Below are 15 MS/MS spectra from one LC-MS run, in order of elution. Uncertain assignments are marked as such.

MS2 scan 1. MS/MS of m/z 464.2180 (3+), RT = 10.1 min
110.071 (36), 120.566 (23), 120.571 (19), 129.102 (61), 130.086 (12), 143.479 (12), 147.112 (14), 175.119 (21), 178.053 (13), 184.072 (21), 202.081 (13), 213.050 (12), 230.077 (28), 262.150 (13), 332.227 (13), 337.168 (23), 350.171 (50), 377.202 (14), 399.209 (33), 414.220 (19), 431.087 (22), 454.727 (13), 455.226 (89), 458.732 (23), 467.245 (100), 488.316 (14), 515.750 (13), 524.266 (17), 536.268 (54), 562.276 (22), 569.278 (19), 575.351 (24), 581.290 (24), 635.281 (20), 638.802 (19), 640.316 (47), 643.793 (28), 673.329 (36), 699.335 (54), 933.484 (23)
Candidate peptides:
#1 NDNNPNM(+15.99)SGVK(+57.02)K	90%
Elemental formula: C54H91N19O22S | Precursor error: +1.1 ppm | Bonds covered: 8 of 11 | Organism: Caenorhabditis elegans
Peak identities:
129.102: y1-H2O
130.086: y1-NH3
147.112: y1
202.081: a2
213.050: b2-NH3
230.077: b2
332.227: y2
458.732: y8-NH3^2
467.245: y8^2
488.316: y4
515.750: y9-NH3^2
524.266: y9^2
575.351: y5
581.290: y10^2
638.802: y11^2
933.484: y8

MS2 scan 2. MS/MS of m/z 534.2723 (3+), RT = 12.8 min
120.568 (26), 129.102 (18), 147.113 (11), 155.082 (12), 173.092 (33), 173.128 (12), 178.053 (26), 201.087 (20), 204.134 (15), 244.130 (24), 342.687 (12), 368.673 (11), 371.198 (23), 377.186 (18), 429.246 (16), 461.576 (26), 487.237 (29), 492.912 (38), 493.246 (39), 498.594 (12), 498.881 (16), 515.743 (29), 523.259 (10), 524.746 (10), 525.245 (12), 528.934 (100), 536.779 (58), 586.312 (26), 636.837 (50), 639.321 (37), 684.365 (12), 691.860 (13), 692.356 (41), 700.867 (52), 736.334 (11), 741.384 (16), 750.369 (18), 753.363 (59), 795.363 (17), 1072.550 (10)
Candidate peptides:
#1 AEQTVAQNK(+27.99)NRGEK	30%
Peak identities:
129.102: y1-H2O
147.113: y1
173.092: a2
201.087: b2
536.779: y9^2
586.312: y10^2
636.837: y11^2
691.860: y12-H2O^2
692.356: y12-NH3^2
700.867: y12^2
1072.550: y9

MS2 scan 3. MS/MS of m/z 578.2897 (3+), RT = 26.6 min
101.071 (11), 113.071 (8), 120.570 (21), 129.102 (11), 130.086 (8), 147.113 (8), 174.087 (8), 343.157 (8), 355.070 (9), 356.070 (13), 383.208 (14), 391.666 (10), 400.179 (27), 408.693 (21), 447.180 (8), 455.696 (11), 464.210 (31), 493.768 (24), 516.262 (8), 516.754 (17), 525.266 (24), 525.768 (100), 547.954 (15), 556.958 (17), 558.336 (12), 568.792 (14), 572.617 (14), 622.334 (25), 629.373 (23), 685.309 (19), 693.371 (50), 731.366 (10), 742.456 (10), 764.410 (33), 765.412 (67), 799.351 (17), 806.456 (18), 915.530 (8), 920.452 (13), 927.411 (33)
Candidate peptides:
#1 (+26.02)-C(+57.02)RDLNNQLATAM(+15.99)RK	75%
Peak identities:
101.071: imm. Q
129.102: y1-H2O
130.086: y1-NH3
147.113: y1
343.157: b2
391.666: b6-NH3^2
400.179: b6^2
455.696: b7-NH3^2
464.210: b7^2
556.958: precursor-CH4SO^3
558.336: y5-CH4SO
572.617: precursor-NH3^3
622.334: y5
629.373: y6-CH4SO
685.309: b5
693.371: y6
742.456: y7-CH4SO
799.351: b6
806.456: y7
927.411: b7

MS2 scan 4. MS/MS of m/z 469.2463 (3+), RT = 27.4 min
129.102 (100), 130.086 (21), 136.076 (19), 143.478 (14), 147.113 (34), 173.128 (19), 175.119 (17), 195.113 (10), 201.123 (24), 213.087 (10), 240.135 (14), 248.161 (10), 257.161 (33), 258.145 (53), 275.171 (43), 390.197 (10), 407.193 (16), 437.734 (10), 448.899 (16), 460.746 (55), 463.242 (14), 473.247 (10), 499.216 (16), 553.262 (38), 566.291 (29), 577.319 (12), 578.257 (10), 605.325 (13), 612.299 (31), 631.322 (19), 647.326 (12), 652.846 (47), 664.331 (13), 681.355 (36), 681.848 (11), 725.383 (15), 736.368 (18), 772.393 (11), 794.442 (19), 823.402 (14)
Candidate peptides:
#1 TAT(-18.01)ENLIKYDQK	55%
#2 TATE(-18.01)NLIKYDQK	30%
#3 T(-18.01)ATENLIKYDQK	5%
The doubt is over which residue is modified.
Organism: Caenorhabditis elegans
Peak identities for the leading candidate:
129.102: y1-H2O
130.086: y1-NH3
136.076: imm. Y
147.113: y1
213.087: int. T(-18.01)E
257.161: y2-H2O
258.145: y2-NH3
275.171: y2
390.197: y3
407.193: int. KYD
463.242: precursor-H2O^3
499.216: b5
553.262: y4
566.291: b10^2
612.299: b6
652.846: y11^2
664.331: y5-NH3
681.355: y5
725.383: b7
794.442: y6

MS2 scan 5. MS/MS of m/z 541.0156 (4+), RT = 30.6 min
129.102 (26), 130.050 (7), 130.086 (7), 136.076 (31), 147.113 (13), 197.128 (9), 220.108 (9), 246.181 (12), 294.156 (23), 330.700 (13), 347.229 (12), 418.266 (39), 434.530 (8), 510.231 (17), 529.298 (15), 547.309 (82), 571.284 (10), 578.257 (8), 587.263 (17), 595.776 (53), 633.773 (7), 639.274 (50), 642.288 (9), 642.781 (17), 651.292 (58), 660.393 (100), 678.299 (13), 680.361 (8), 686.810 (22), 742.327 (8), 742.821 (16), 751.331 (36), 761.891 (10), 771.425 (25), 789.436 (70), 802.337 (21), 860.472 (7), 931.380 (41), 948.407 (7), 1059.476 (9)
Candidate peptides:
#1 (+57.02)-VHSEEYEKNQAEIEATVK	60%
#2 VH(+57.02)SEEYEKNQAEIEATVK	15%
The doubt is over which residue is modified.
Peak identities for the leading candidate:
129.102: a1
130.086: y1-NH3
136.076: imm. Y
147.113: y1
246.181: y2
294.156: b2
330.700: y6^2
347.229: y3
418.266: y4
434.530: b10^3
510.231: b4
529.298: y5-H2O
547.309: y5
578.257: b9-H2O^2
587.263: b9^2
639.274: b5
642.288: b10-H2O^2
642.781: b10-NH3^2
651.292: b10^2
660.393: y6
678.299: b11-NH3^2
680.361: y12^2
686.810: b11^2
742.327: b12-H2O^2
742.821: b12-NH3^2
751.331: b12^2
761.891: y13^2
771.425: y7-H2O
789.436: y7
802.337: b6
860.472: y8
931.380: b7
1059.476: b8

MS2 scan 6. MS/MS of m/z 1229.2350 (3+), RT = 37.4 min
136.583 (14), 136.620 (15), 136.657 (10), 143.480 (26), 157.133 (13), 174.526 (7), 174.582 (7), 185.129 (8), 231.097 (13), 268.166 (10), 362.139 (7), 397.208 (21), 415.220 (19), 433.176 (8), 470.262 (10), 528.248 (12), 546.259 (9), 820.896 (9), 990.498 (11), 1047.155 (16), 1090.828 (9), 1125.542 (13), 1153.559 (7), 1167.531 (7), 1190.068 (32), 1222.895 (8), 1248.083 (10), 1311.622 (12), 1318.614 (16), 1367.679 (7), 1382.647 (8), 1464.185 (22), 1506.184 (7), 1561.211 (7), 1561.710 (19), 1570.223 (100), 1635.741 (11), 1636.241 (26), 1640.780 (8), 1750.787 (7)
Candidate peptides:
#1 ALTEMPDYQAADERPNNQPTTSTYGTANTENRK as its M+1 isotope	90%
Elemental formula: C152H238N46O59S | Bonds covered: 11 of 32 | Organism: Caenorhabditis elegans
Peak identities:
157.133: a2
185.129: b2
231.097: int. TE
268.166: b3-H2O
362.139: int. TEM
397.208: b4-H2O
415.220: b4
528.248: b5-H2O
546.259: b5
820.896: y15^2
990.498: y9
1125.542: y20^2
1153.559: y10
1167.531: y31^3
1190.068: y21^2
1222.895: precursor-H2O^3
1318.614: y24^2
1382.647: y25^2
1464.185: y26^2
1561.211: b29-H2O^2
1561.710: b29-H2O^2 iso1
1635.741: y29^2
1636.241: y29^2 iso1
1640.780: y15
1750.787: y31^2

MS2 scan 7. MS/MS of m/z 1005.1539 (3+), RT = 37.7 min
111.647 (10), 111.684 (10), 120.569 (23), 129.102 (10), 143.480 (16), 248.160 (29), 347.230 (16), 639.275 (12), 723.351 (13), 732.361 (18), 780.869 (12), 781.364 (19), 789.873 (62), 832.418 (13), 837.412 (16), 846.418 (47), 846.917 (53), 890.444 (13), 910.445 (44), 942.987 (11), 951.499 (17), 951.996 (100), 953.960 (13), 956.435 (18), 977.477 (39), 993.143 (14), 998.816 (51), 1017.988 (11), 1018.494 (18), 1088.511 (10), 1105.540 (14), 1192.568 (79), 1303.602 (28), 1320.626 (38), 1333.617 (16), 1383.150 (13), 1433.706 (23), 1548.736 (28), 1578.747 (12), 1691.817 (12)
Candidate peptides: no peptide assigned

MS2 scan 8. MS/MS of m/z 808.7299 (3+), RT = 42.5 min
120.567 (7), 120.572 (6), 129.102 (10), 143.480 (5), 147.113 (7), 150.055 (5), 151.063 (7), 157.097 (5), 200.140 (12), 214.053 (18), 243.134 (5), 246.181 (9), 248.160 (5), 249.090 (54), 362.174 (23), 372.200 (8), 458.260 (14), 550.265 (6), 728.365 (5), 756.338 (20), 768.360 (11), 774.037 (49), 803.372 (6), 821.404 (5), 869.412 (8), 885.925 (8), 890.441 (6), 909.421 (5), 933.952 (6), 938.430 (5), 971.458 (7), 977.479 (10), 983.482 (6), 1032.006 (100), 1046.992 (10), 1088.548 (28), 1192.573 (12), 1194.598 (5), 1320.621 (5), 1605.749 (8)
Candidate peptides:
#1 TM(+15.99)IPVSENARN(+0.98)ASSYNTLPDVK	55%
#2 TM(+15.99)IPVSEN(+0.98)ARNASSYNTLPDVK	25%
#3 TM(+15.99)IPVSENARNASSYN(+0.98)TLPDVK	5%
The doubt is over which residue is modified.
Organism: Caenorhabditis elegans
Peak identities for the leading candidate:
129.102: y1-H2O
147.113: y1
246.181: y2
249.090: b2
362.174: b3
458.260: y4
933.952: y17^2
983.482: y18^2
1032.006: y19^2
1088.548: y20^2
1194.598: y11

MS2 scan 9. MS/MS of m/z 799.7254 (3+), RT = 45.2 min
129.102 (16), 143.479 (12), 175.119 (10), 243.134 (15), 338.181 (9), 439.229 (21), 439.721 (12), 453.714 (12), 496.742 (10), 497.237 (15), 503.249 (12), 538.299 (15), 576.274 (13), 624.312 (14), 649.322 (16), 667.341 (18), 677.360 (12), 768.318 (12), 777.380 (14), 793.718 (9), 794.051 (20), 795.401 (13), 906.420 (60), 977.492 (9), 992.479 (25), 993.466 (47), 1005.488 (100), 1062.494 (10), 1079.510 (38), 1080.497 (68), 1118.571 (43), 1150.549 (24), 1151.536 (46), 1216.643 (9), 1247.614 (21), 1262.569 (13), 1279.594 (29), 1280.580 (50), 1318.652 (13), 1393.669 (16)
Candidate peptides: not identified

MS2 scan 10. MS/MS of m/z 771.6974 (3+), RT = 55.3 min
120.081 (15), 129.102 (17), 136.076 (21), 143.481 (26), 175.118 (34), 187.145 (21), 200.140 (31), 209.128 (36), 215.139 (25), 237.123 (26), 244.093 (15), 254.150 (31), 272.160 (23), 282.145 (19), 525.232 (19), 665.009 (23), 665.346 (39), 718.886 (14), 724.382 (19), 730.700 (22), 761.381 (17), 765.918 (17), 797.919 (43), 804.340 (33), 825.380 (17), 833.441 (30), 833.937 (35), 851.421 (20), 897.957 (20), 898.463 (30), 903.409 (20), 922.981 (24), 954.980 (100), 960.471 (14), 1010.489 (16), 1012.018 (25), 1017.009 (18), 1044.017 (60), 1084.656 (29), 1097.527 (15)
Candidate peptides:
#1 (+26.02)-YELDQEVIEASNTQEVTYR	35%
Peak identities:
136.076: imm. Y
175.118: y1
804.340: b6
903.409: b7
1010.489: y8
1097.527: y9

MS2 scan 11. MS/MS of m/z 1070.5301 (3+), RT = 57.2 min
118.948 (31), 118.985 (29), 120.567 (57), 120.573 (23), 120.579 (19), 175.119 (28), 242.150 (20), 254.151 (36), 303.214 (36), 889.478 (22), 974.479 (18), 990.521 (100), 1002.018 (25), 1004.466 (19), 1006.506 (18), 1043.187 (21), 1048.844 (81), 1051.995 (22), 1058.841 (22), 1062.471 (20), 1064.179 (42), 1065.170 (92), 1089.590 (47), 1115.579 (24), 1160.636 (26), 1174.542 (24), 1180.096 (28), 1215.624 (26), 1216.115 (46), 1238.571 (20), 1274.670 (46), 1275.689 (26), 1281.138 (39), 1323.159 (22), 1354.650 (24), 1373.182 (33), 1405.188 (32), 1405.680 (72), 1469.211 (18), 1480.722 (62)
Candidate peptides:
#1 GTLQTM(+15.99)MAENIRDNTELNAVTTELQDRK as its M+1 isotope	95%
Elemental formula: C130H222N40O50S2 | Bonds covered: 14 of 27 | Organism: Caenorhabditis elegans
Peak identities:
242.150: int. LQ
254.151: b3-H2O
303.214: y2
889.478: y7
990.521: y8
1002.018: y17^2
1051.995: b19-NH3^2
1064.179: precursor-H2O^3
1089.590: y9
1115.579: y19^2
1160.636: y10
1180.096: y20^2
1215.624: y21^2
1216.115: y21^2 iso1
1274.670: y11
1281.138: y22^2
1354.650: y23^2
1373.182: y24-CH4SO^2
1405.188: y24^2
1405.680: y24^2 iso1
1469.211: y25^2

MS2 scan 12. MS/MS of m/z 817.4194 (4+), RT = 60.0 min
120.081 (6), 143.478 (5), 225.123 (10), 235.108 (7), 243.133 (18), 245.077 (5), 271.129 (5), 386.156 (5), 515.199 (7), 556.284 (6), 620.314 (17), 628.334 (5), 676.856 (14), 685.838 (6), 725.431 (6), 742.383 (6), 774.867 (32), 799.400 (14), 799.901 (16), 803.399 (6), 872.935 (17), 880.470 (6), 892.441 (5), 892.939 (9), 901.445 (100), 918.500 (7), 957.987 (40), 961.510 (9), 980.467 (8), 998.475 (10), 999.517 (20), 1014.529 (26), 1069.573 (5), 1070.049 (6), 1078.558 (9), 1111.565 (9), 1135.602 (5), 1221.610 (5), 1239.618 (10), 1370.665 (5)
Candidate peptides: unidentified

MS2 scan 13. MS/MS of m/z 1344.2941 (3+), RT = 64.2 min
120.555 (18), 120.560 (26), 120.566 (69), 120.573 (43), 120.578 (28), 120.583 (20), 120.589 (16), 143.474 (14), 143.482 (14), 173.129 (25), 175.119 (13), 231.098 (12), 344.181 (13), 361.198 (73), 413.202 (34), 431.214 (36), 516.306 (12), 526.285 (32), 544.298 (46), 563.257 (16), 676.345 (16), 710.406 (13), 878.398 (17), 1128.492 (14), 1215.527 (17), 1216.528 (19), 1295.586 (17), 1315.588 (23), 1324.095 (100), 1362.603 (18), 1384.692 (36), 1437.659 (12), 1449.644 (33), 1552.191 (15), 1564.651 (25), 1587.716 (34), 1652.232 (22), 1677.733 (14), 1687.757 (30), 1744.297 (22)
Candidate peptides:
#1 SITEIIAEADNNIPSEQIDK(+57.02)DIDSFSSYSDISDWR	30%
#2 SITEIIAEADNNIPSEQIDKD(+57.02)IDSFSSYSDISDWR	15%
#3 SITEIIAEADNNIPSEQID(+57.02)KDIDSFSSYSDISDWR	15%
#4 SITEIIAEADNNIPSE(+57.02)QIDKDIDSFSSYSDISDWR	10%
The doubt is over which residue is modified.
Peak identities for the leading candidate:
173.129: a2
175.119: y1
231.098: int. TE
344.181: int. ITE
361.198: y2
413.202: b4-H2O
431.214: b4
516.306: a5
526.285: b5-H2O
544.298: b5
563.257: y4
676.345: y5
710.406: b7-H2O
878.398: y7
1128.492: y9
1215.527: y10
1216.528: y10 iso1
1315.588: y22-NH3^2
1324.095: y22^2
1362.603: y11
1384.692: b13
1437.659: y24^2
1449.644: y12
1552.191: y26^2
1564.651: y13
1587.716: y27^2
1652.232: y28^2
1677.733: y14
1687.757: y29^2
1744.297: y30^2

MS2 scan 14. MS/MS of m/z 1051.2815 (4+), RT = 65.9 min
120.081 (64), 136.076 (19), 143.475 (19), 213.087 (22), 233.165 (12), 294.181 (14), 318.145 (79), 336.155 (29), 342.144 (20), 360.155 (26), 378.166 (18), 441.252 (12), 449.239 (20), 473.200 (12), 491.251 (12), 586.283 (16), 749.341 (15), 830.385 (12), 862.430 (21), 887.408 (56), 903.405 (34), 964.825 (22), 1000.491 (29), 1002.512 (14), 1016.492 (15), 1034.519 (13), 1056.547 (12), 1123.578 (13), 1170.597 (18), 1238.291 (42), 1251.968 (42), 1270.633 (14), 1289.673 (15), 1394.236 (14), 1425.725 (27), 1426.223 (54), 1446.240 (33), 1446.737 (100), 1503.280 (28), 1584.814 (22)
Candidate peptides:
#1 STFLSEQQLYLPTLGIENK(+58.01)PHVAFEMGLLGNSGMFFK	30%
Peak identities:
120.081: imm. F
136.076: imm. Y
294.181: y2
318.145: b3-H2O
336.155: b3
441.252: y3
449.239: b4
473.200: int. SEQQ
830.385: y7
887.408: y8
903.405: b8-H2O
964.825: y26^3
1000.491: y9
1002.512: y27^3
1016.492: b9-H2O
1034.519: b9
1170.597: y11
1251.968: y33^3
1289.673: y34^3
1446.737: y26^2
1503.280: y27^2
1584.814: y28^2

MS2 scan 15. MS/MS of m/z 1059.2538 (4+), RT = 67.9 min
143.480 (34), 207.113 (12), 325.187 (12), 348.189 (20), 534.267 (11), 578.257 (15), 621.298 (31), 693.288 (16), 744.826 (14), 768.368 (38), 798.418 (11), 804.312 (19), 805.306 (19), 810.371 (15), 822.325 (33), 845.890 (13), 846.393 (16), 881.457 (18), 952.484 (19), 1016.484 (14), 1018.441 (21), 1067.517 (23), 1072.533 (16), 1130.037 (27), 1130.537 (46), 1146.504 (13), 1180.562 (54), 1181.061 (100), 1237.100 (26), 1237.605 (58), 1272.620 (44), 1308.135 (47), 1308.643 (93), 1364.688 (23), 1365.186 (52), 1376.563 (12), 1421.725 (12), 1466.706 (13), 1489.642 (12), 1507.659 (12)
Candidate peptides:
#1 SFNTQDEPVQC(+57.02)SLIAALTDIQIEH(+57.02)GDQVDALFSWNSK	45%
#2 SFNTQDEPVQC(+57.02)SLIAALTDIQIE(+57.02)HGDQVDALFSWNSK	15%
#3 SFNTQDEPVQC(+57.02)SLIAALTDIQIEHGD(+57.02)QVDALFSWNSK	5%
#4 SFNTQDEPVQC(+57.02)SLIAALTD(+57.02)IQIEHGDQVDALFSWNSK	5%
The doubt is over which residue is modified.
Peak identities for the leading candidate:
207.113: a2
325.187: int. PVQ
348.189: y3
534.267: y4
578.257: b5
621.298: y5
693.288: b6
768.368: y6
804.312: b7-H2O
805.306: b7-NH3
822.325: b7
881.457: y7
952.484: y8
1018.441: b9
1067.517: y9
1072.533: y18^2
1130.037: y19^2
1130.537: y19^2 iso1
1146.504: b10
1180.562: y20^2
1181.061: y20^2 iso1
1237.100: y21^2
1237.605: y21^2 iso1
1272.620: y22^2
1308.135: y23^2
1308.643: y23^2 iso1
1364.688: y24^2
1365.186: y24^2 iso1
1376.563: b12-NH3
1466.706: y13
1489.642: b13-NH3

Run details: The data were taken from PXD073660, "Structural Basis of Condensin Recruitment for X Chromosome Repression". The material is from Caenorhabditis elegans. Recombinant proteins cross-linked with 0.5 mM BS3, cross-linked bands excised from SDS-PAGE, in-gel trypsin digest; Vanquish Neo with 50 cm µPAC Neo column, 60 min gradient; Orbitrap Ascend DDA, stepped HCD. Peptides were generated by digestion with trypsin. Analysis was carried out on Orbitrap Ascend.